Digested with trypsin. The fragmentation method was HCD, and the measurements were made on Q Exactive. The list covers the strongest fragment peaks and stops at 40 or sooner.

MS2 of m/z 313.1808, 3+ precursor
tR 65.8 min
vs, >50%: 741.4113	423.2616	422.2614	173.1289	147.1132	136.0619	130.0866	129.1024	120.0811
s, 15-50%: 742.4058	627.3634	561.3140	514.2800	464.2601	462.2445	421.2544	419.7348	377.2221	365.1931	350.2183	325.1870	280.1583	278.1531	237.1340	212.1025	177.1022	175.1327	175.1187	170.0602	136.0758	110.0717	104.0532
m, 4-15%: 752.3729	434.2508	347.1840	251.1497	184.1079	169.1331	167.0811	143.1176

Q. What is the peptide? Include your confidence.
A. VPNLHVMK (confidence 0.99)

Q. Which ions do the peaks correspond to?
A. 104.05 imm(M) | 110.07 imm(H) | 129.10 y1-18 | 130.09 y1-17 | 147.11 y1 | 169.13 a2 | 278.15 y2 | 280.16 y7^3+ | 325.19 internal PNL | 350.22 internal LHV | 365.19 internal NLH | 377.22 y3 | 419.73 y7^2+ | 462.24 internal PNLH | 464.26 internal NLHV | 514.28 y4 | 561.31 b5 | 627.36 y5 | 741.41 y6